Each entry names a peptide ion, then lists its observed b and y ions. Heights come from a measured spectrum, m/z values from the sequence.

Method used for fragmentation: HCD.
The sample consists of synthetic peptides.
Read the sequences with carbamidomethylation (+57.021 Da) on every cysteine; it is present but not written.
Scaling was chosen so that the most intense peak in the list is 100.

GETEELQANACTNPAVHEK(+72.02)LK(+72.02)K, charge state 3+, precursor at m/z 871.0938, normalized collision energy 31
147.1128   95 (y1)
187.0713   100 (b2)
288.1190   17 (b3)
347.2289   28 (y2)
417.1616   14 (b4)
460.3130   29 (y3)
546.2042   65 (b5)
654.3695   37 (y10++)
659.2883   90 (b6)
789.4716   19 (y5)
858.3840   3 (b8)
926.5306   48 (y6)
1025.5990   20 (y7)
1076.4843   11 (b19++)
1096.6361   6 (y8)
1193.6888   85 (y9)
1307.7318   3 (y10)

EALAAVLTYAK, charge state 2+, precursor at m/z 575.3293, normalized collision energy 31
147.1128   51 (y1)
201.0870   100 (b2)
218.1499   32 (y2)
298.1761   13 (y5++)
314.1711   30 (b3)
381.2133   34 (y3)
385.2082   12 (b4)
482.2609   42 (y4)
555.3137   1 (b6)
595.3450   58 (y5)
694.4134   61 (y6)
765.4505   76 (y7)
769.4454   3 (b8)
836.4876   83 (y8)
949.5717   18 (y9)

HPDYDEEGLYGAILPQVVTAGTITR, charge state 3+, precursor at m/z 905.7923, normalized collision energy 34
175.1190   18 (y1)
235.1190   4 (b2)
472.1750   4 (b8++)
528.7171   8 (b9++)
547.3198   13 (y5)
571.8300   8 (y11++)
628.2361   3 (b5)
628.3721   3 (y12++)
638.7595   3 (b11++)
719.4046   16 (y7)
757.2787   4 (b6)
818.4730   13 (y8)
917.5414   11 (y9)
943.3428   13 (b8)
1044.5704   5 (y20++)
1045.6000   7 (y10)
1056.4269   34 (b9)
1142.6528   100 (y11)
1255.7368   13 (y12)
1276.5117   5 (b11)
1289.6554   5 (y24++)
1347.5488   27 (b12)
1460.6328   10 (b13)
1573.7169   8 (b14)

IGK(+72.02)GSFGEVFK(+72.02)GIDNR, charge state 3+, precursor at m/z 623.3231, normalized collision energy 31
171.1128   4 (b2)
175.1190   14 (y1)
258.1448   5 (b5++)
289.1619   43 (y2)
360.1898   2 (b7++)
371.2289   7 (b3)
387.7089   7 (y6++)
404.1888   17 (y3)
424.7111   2 (b8++)
428.2504   2 (b4)
461.2431   9 (y7++)
474.2453   3 (b9++)
510.7773   1 (y8++)
515.2824   4 (b5)
517.2729   7 (y4)
574.2944   100 (y5)
575.2986   25 (y9++)
662.3508   4 (b6)
676.3483   1 (b12++)
719.3723   7 (b7)
732.8903   1 (b13++)
774.4105   39 (y6)
848.4149   19 (b8)
849.4283   7 (y14++)
921.4789   35 (y7)
947.4833   10 (b9)
1020.5472   4 (y8)
1094.5516   6 (b10)
1206.6113   1 (y10)
1351.6892   1 (b12)
1440.7118   1 (y12)
1497.7333   1 (y13)

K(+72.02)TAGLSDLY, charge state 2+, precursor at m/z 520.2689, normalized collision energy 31
182.0812   100 (y1)
302.1711   16 (b2)
373.2082   19 (b3)
430.2296   12 (b4)
497.2242   1 (y4)
543.3137   17 (b5)
610.3083   1 (y5)
630.3457   8 (b6)
745.3727   34 (b7)
839.4146   2 (y8)
858.4567   10 (b8)